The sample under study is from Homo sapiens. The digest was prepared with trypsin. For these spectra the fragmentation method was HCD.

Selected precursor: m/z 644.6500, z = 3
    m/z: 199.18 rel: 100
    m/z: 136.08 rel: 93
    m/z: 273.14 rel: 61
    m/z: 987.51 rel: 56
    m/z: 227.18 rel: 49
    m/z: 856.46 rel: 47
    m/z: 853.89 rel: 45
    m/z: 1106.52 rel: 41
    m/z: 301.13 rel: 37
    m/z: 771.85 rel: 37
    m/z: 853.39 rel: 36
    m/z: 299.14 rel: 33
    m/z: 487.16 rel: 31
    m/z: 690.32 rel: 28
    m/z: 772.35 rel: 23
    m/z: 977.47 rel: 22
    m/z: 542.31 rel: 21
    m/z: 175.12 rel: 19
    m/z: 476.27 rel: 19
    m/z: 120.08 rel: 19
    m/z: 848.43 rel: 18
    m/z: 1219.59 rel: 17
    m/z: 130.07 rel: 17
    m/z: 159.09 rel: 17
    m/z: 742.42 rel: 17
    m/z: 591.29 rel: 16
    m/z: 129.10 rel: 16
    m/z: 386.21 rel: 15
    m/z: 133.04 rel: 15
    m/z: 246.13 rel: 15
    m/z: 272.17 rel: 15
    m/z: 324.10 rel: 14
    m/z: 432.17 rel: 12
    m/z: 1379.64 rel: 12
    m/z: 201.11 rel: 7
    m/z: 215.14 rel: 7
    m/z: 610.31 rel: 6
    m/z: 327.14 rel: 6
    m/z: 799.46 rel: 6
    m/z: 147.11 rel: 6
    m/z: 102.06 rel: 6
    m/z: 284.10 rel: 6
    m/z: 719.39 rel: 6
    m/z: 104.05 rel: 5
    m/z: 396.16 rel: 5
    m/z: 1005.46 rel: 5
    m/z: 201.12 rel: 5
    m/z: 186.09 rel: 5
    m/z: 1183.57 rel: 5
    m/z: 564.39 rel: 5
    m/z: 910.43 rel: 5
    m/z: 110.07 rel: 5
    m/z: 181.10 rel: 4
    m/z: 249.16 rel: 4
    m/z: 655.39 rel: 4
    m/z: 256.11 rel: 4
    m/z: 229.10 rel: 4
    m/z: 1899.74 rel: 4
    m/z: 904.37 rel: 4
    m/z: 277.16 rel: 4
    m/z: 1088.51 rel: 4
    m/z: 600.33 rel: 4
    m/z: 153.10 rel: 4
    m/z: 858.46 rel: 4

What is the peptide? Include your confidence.
LLYYC[Carbamidomethyl]IEEEKDMAVR
ID confidence: 0.99

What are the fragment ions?
102.06,E immonium
104.05,M immonium
133.04,C(cam) immonium
136.08,Y immonium
175.12,y1
199.18,a2
227.18,b2
249.16,int(LY-28)
277.16,int(LY)
299.14,int(YY-28)
324.10,int(YC[Carbamidomethyl])
327.14,int(YY)
476.27,y4
487.16,int(YYC[Carbamidomethyl])
591.29,y5
610.31,y10^2
690.32,y11^2
719.39,y6
771.85,y12^2
848.43,y7
853.39,y13^2
853.89,y13^2 13C
977.47,y8
1088.51,y9-18
1106.52,y9
1219.59,y10
1379.64,y11

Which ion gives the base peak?
m/z: 199.18 | Ion: a2 | Description: the first 2 residues (LL), charge 1+, minus CO

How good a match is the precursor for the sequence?
Computed m/z 644.6462, giving +5.8 ppm error.